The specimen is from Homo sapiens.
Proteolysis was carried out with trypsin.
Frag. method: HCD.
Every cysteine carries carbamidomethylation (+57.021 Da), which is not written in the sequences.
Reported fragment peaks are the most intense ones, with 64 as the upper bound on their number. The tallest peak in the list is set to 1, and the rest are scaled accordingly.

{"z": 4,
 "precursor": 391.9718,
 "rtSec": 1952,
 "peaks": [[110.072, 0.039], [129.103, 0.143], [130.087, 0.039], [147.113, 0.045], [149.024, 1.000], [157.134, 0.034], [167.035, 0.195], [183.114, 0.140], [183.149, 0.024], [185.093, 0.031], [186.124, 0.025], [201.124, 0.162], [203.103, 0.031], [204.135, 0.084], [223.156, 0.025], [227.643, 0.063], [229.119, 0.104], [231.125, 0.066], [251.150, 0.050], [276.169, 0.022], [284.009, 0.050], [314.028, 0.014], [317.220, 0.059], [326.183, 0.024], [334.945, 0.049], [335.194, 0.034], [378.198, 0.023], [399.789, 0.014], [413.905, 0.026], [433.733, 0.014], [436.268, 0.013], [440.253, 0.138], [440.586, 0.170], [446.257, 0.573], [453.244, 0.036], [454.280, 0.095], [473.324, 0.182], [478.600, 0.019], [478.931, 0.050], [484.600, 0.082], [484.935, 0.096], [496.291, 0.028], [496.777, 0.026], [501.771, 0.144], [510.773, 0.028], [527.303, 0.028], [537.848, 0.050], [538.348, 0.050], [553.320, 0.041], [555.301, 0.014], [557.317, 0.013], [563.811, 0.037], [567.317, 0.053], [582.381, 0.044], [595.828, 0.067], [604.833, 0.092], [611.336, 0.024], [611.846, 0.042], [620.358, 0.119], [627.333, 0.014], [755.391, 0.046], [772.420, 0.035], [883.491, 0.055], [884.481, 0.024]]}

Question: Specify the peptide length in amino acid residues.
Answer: It contains 13 residues.

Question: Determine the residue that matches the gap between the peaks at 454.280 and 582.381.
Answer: The gap equals 128.101 and corresponds to lysine (K), which has a residue mass of 128.095.

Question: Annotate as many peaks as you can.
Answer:
m/z 147.113: y1
m/z 204.135: y2
m/z 317.220: y3
m/z 454.280: y4
m/z 227.643: y4++
m/z 582.381: y5
m/z 563.811: y9++
m/z 620.358: y10++
m/z 413.905: y10+++
m/z 446.257: y11+++
m/z 334.945: y11++++
m/z 484.600: y12+++
m/z 229.119: b2
m/z 129.103: y1-H2O
m/z 130.087: y1-NH3
m/z 186.124: y2-H2O
m/z 436.268: y4-H2O
m/z 555.301: y9-NH3++
m/z 611.846: y10-NH3++
m/z 201.124: a2
m/z 496.291: internal PLRE
m/z 627.333: internal PLREM
m/z 755.391: internal PLREMQ
m/z 110.072: Imm-H
m/z 335.194: y11++++ isotope
m/z 484.935: y12+++ isotope

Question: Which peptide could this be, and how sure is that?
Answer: LDPLREMQKHLGK
Certainty: almost certain, 99%